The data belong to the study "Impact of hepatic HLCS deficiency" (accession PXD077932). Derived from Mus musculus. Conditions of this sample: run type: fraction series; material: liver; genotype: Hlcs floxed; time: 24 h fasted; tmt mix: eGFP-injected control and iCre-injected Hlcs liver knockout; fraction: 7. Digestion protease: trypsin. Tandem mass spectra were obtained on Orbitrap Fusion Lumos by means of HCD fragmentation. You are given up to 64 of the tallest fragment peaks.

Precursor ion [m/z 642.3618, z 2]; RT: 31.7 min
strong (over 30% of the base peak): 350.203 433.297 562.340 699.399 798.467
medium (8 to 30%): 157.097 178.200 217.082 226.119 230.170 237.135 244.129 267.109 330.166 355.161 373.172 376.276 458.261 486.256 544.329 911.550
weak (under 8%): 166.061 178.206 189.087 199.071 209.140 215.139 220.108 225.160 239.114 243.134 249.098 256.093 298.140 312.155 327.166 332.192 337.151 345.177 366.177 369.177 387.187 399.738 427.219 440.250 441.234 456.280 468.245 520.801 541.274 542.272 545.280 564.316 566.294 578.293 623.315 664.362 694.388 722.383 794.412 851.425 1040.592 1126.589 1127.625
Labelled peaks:
ion	m/z
y4	699.399
y3	562.340
y2	433.297
y5	798.467
b4-H2O	355.161
internal-SE	217.082
b4	373.172
whole tag	230.170
b2	157.097
b3-H2O	226.119
b3	244.129
internal-VH	237.135
internal-SEI	330.166
y1	376.276
y6	911.550
b5	486.256
a5	458.261
internal-HE	267.109
y3-H2O	544.329
internal-SE-H2O	199.071
b5-H2O	468.245
b7	722.383
y5++	399.738
a4	345.177
y8++	564.316
y8	1127.625
internal-VHE	366.177
internal-HE-CO	239.114
a7	694.388
b8	851.425
internal-VH-CO	209.140
internal-HE-H2O	249.098
internal-SEI-H2O	312.155
y7	1040.592
internal-EI	243.134
internal-SE-CO	189.087
y7++	520.801
y6++	456.280
internal-EI-CO	215.139
Suggested sequence: GVSEIVHEGK(+229.16) (very strong, 99%)
Modifications: a TMT 6/10/11-plex tag on K10
Precursor error: +0.5 ppm
Bond coverage: 8 of 9
Organism: Mus musculus